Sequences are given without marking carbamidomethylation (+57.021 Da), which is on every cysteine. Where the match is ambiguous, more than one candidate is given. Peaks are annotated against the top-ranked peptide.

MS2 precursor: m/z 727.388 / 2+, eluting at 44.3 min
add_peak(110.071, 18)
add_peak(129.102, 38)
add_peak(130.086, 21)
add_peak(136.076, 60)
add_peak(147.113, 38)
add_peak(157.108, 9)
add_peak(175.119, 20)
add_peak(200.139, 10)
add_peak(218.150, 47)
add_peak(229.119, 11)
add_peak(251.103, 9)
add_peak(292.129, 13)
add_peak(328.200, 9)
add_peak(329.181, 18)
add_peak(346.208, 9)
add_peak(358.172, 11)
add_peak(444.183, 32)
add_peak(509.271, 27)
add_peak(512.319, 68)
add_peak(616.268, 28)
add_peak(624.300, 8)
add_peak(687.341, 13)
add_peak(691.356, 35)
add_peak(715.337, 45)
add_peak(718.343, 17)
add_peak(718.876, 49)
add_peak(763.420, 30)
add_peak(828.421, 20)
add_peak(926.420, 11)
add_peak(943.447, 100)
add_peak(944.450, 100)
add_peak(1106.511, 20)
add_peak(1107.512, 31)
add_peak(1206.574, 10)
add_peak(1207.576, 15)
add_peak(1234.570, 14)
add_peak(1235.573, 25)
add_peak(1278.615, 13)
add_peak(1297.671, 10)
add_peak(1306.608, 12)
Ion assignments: 175.119 = y1 | 691.356 = y6 | 943.447 = y8 | 1297.671 = y12 | 763.420 = b7 | 157.108 = y1-H2O | 926.420 = y8-NH3 | 718.876 = precursor-NH3++ | 110.071 = imm(H) | 944.450 = y8 13C
Peptide matches:
1) RVAAIHDISCVGR	90%
Elemental formula: C60H104N22O18S
Bonds covered: 4 of 12
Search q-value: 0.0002
Measured neutral mass: 1452.761 Da
Further peaks fit a co-eluting peptide: RDGDTAVIDYQAK (2+, m/z 726.36): 147.113 = y1 | 218.150 = y2 | 346.208 = y3 | 444.183 = b4 | 509.271 = y4 | 616.268 = b6 | 624.300 = y5 | 715.337 = b7 | 828.421 = b8 | 1106.511 = b10 | 1234.570 = b11

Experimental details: Digest: trypsin. Fragment spectra were generated by HCD and measured on Orbitrap Exploris 480.